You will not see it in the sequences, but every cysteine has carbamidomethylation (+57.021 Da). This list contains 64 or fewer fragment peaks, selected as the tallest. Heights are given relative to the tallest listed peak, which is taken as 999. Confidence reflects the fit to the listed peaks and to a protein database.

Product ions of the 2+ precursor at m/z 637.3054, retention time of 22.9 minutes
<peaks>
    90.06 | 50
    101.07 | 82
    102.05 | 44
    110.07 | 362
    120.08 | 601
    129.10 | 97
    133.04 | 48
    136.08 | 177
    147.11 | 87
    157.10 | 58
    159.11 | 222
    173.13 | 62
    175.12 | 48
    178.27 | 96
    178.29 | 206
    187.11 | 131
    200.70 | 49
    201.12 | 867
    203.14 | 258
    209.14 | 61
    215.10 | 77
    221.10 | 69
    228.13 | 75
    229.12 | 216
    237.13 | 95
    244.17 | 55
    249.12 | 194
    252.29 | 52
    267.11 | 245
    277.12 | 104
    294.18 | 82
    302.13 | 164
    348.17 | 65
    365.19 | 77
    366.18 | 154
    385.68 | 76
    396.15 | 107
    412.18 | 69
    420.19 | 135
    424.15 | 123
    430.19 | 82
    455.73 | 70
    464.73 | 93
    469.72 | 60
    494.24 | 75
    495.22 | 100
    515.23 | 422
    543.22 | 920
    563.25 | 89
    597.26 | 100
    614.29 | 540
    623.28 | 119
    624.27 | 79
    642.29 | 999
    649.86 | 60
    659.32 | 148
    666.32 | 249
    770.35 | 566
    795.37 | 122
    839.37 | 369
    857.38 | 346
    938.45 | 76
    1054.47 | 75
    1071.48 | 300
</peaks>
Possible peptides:
* FEEHVQSVDIA	99%
Calculated mass: 1272.5986 Da
Precursor error: -1.9 ppm
Explained intensity: 77%
Cleavages seen: 7 of 10
Precursor neutral mass: 1272.596 Da
Peptide ends: one end was not made by the enzyme
Matched peaks: y1 (90.06); Q immonium (101.07); E immonium (102.05); H immonium (110.07); F immonium (120.08); internal-SV-CO (159.11); internal-SV (187.11); internal-DI-CO (201.12); y2 (203.14); internal-HV-CO (209.14); internal-VD (215.10); internal-VQ (228.13); internal-DI (229.12); internal-HV (237.13); a2 (249.12); internal-EH (267.11); b2 (277.12); internal-SVD (302.13); internal-EHV-H2O (348.17); internal-HVQ (365.19); internal-EHV (366.18); b6(2+) (385.68); internal-EEH (396.15); b7-H2O(2+) (420.19); internal-QSVD (430.19); b8-H2O(2+) (469.72); internal-EEHV (495.22); a4 (515.23); b4 (543.22); a5 (614.29); b5 (642.29); b6 (770.35); b7-H2O (839.37); b7 (857.38); b9 (1071.48)

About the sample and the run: The material is from Homo sapiens. Conditioned media from leader and follower cultures; label-free LC-MS/MS proteomics on Orbitrap Fusion Lumos, searched against human UniProtKB/Swiss-Prot. Protease used: trypsin. The mass spectrometer used was Thermo Orbitrap Fusion Lumos Tribrid, with HCD as the fragmentation method.